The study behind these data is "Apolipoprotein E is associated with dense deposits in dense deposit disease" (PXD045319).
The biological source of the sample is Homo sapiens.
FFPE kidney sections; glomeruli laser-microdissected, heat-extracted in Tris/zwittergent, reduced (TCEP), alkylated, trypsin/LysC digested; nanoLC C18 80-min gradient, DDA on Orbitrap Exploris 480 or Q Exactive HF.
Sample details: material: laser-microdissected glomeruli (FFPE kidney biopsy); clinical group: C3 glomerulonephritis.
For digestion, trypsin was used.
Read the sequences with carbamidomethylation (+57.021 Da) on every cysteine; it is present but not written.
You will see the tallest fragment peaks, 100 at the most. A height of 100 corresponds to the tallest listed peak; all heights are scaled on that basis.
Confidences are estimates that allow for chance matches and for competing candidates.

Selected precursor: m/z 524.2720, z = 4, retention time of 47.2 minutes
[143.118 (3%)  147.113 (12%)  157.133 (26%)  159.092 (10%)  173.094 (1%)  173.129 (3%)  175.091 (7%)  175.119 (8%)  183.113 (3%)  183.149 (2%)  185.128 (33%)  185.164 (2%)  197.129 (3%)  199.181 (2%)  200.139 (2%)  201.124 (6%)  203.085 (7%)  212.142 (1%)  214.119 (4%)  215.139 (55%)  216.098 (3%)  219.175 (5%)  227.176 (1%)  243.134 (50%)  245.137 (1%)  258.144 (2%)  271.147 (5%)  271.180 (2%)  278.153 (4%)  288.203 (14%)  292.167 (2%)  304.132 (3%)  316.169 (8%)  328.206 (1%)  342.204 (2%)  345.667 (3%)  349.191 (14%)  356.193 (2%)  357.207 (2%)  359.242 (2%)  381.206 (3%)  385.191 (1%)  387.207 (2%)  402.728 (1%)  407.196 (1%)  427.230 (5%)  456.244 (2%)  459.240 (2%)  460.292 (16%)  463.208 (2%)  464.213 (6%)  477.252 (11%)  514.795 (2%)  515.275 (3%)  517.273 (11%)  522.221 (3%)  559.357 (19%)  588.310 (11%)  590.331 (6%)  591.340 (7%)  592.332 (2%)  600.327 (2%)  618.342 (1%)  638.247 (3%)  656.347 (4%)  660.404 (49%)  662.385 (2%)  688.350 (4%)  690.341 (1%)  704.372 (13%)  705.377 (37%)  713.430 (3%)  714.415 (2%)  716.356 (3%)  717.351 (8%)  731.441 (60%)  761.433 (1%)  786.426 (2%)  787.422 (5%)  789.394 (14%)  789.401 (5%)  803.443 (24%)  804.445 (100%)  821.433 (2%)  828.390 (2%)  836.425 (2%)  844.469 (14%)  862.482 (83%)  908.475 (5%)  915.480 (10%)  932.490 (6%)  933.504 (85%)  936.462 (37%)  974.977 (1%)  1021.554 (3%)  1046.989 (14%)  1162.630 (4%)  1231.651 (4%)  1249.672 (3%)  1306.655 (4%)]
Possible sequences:
- HRHMGAVFLLSQEAGGDLR: probable, 90%
Calculated mass: 2093.0589 Da
Error: +0.0 ppm
Explained intensity: 12%
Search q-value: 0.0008
Precursor neutral mass: 2093.059 Da
Residues the ladder does not order: H1-A6, G15-D17
Identified fragments: 175.119 = y1, 271.180 = y2-NH3, 288.203 = y2, 345.667 = b6(2+), 517.273 = y5, 588.310 = y6, 717.351 = y7, 789.394 = b7, 789.401 = b14(2+), 828.390 = y8-NH3, 936.462 = b8, 1162.630 = b10, 1231.651 = b11-H2O, 1249.672 = b11
Likely interfering peptide: LEVNLQAMK, charge 2, m/z 523.29; its peaks: 147.113 = y1, 243.134 = b2, 278.153 = y2, 342.204 = b3, 349.191 = y3, 456.244 = b4, 477.252 = y4, 590.331 = y5, 704.372 = y6, 803.443 = y7, 932.490 = y8